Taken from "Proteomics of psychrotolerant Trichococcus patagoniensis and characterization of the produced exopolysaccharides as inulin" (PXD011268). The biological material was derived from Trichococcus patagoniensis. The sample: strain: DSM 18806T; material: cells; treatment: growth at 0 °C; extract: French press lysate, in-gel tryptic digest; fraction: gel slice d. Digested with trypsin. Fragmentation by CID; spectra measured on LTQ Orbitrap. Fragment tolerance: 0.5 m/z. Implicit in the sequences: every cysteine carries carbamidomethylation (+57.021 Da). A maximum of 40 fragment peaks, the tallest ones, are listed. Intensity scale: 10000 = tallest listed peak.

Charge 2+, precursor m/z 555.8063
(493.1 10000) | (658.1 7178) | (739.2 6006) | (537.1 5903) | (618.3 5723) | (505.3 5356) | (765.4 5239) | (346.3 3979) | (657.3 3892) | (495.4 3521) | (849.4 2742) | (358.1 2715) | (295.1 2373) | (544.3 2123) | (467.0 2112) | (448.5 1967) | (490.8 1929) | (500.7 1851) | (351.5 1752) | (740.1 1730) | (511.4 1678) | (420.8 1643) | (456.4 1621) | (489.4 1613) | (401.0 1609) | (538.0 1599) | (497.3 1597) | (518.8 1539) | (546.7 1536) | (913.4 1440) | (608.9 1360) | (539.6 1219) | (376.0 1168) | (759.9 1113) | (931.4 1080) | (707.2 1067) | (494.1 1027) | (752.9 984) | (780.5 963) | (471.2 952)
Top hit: TPFFIFNPK
Conf.: 98%
Modified residues: none
Elemental formula: C57H79N11O12
Calculated mass: 1109.5910 Da
Precursor mass error: +6.4 ppm
Cleavages seen: 4 of 8
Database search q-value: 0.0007
From protein: Triosephosphate isomerase (C8U37_11143, A0A2T5IJF8)
Location: 8-16
Organism: Trichococcus patagoniensis
Peak labels:
  346.3 b3
  358.1 y3
  493.1 b4
  494.1 b4 iso1
  505.3 y4
  546.7 prec-18^2
  618.3 y5
  765.4 y6
  849.4 b7-18